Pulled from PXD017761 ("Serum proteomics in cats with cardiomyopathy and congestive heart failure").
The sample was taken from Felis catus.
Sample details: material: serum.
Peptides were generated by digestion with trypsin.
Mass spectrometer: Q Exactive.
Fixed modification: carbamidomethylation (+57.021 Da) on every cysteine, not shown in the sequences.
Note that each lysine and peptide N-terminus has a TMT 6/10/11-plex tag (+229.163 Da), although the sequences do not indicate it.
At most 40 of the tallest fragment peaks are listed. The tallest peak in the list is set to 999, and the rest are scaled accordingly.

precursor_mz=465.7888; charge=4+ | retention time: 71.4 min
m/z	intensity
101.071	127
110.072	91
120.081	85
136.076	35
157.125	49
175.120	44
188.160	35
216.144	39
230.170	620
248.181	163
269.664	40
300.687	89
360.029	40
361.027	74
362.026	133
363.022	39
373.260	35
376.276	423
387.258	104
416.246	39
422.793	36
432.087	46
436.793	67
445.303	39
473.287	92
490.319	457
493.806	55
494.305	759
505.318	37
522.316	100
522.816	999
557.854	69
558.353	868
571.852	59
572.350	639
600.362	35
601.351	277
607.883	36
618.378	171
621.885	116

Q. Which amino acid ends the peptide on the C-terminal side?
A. The residue is lysine (K).

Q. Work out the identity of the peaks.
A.
- y1, 376.276
- y2, 490.319
- y3, 618.378
- b1, 416.246
- b2²⁺, 387.258
- b3²⁺, 436.793
- b4²⁺, 494.305
- b5²⁺, 522.816
- b6²⁺, 572.350
- b7²⁺, 621.885
- y2-NH3, 473.287
- y3-NH3, 601.351
- Q immonium, 101.071
- intact tag, 230.170

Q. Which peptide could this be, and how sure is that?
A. {"WKVDGVVQNK": "99%"}

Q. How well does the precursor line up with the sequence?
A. Error +1.3 ppm vs. calculated m/z 465.7882.

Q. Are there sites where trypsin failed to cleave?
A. n = 1; after K2.

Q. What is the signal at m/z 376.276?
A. The m/z 376.276 peak is y1, meaning the last residue (K), charge 1+.